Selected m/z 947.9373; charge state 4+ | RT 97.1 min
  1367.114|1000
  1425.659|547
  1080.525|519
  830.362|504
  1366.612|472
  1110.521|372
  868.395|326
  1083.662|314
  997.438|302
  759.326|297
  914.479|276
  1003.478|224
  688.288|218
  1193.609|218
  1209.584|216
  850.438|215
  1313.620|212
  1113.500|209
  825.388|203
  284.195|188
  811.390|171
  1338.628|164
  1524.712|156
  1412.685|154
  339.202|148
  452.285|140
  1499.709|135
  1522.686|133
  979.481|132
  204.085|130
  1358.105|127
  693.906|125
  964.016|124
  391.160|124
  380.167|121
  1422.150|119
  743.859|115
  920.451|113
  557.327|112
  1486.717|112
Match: [Carbamidomethyl]-AFDPEAAAVQPYQDQTYQSVYFVSESFSDAKDK - toss-up
Matched peaks:
  1367.114|1000 (y23++ 13C)
  1425.659|547 (unknown)
  1080.525|519 (unknown)
  830.362|504 (b8+)
  1366.612|472 (y23++)
  1110.521|372 (unknown)
  868.395|326 (unknown)
  1083.662|314 (unknown)
  997.438|302 (unknown)
  759.326|297 (b7+)
  914.479|276 (unknown)
  1003.478|224 (unknown)
  688.288|218 (b6+)
  1193.609|218 (unknown)
  1209.584|216 (unknown)
  850.438|215 (unknown)
  1313.620|212 (unknown)
  1113.500|209 (y10+)
  825.388|203 (unknown)
  284.195|188 (unknown)
  811.390|171 (y14++)
  1338.628|164 (unknown)
  1524.712|156 (unknown)
  1412.685|154 (unknown)
  339.202|148 (unknown)
  452.285|140 (unknown)
  1499.709|135 (unknown)
  1522.686|133 (y13+)
  979.481|132 (unknown)
  204.085|130 (unknown)
  1358.105|127 (y23-NH3++)
  693.906|125 (unknown)
  964.016|124 (unknown)
  391.160|124 (b3+)
  380.167|121 (unknown)
  1422.150|119 (unknown)
  743.859|115 (unknown)
  920.451|113 (unknown)
  557.327|112 (unknown)
  1486.717|112 (unknown)

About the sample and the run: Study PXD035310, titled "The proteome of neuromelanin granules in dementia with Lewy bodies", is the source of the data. Organism: Homo sapiens. Proteins were proteolysed with trypsin. The fragmentation method was HCD, and the measurements were made on Orbitrap Fusion Lumos.